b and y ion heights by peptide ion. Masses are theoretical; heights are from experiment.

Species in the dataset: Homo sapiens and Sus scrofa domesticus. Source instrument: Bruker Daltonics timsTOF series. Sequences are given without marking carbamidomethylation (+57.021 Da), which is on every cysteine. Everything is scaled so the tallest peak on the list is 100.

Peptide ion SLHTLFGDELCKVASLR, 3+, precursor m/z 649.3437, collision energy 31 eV
288.2030 (Intensität 77) = y(2)
338.1823 (Intensität 73) = b(3)
375.2350 (Intensität 56) = y(3)
417.2367 (Intensität 100) = y(7)(2+)
439.2299 (Intensität 30) = b(4)
446.2722 (Intensität 35) = y(4)
473.7787 (Intensität 36) = y(8)(2+)
538.3000 (Intensität 42) = y(9)(2+)
545.3406 (Intensität 63) = y(5)
552.3140 (Intensität 34) = b(5)
624.3243 (Intensität 44) = y(11)(2+)
673.4355 (Intensität 53) = y(6)
699.3824 (Intensität 41) = b(6)
754.4005 (Intensität 60) = y(13)(2+)
756.4039 (Intensität 45) = b(7)
786.3979 (Intensität 45) = b(14)(2+)
804.9243 (Intensität 45) = y(14)(2+)
833.4662 (Intensität 56) = y(7)
871.4308 (Intensität 44) = b(8)
1000.4734 (Intensität 15) = b(9)
1113.5575 (Intensität 50) = b(10)
1273.5881 (Intensität 34) = b(11)

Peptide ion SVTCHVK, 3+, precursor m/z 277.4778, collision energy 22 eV
246.1812 (Intensität 72) = y(2)
272.1390 (Intensität 93) = y(4)(2+)
322.6629 (Intensität 70) = y(5)(2+)
383.2401 (Intensität 53) = y(3)
543.2708 (Intensität 100) = y(4)
644.3185 (Intensität 67) = y(5)

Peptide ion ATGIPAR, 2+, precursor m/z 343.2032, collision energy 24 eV
246.1561 (Intensität 17) = y(2)
343.1976 (Intensität 20) = b(4)
343.2088 (Intensität 76) = y(3)
456.2929 (Intensität 13) = y(4)
513.3143 (Intensität 100) = y(5)
614.3621 (Intensität 20) = y(6)

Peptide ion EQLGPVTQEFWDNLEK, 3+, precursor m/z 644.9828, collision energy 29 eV
276.1554 (Intensität 69) = y(2)
371.1925 (Intensität 73) = b(3)
389.2395 (Intensität 77) = y(3)
428.2140 (Intensität 70) = b(4)
503.2824 (Intensität 12) = y(4)
618.3093 (Intensität 100) = y(5)
624.3351 (Intensität 54) = b(6)
725.3828 (Intensität 62) = b(7)
804.3887 (Intensität 73) = y(6)
951.4570 (Intensität 50) = y(7)
982.4840 (Intensität 12) = b(9)
1080.4996 (Intensität 43) = y(8)

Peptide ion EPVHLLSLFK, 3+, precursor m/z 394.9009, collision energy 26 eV
294.1812 (Intensität 86) = y(2)
407.2653 (Intensität 100) = y(3)
429.2658 (Intensität 49) = y(7)(2+)
445.2607 (Intensität 41) = b(8)(2+)
463.2299 (Intensität 58) = b(4)
494.2973 (Intensität 80) = y(4)
576.3140 (Intensität 29) = b(5)
607.3813 (Intensität 53) = y(5)
720.4655 (Intensität 88) = y(6)
857.5244 (Intensität 58) = y(7)

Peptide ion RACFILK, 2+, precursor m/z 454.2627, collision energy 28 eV
260.1969 (Intensität 17) = y(2)
373.2809 (Intensität 16) = y(3)
388.1761 (Intensität 25) = b(3)
535.2446 (Intensität 100) = b(4)
648.3286 (Intensität 47) = b(5)
680.3800 (Intensität 9) = y(5)
761.4127 (Intensität 14) = b(6)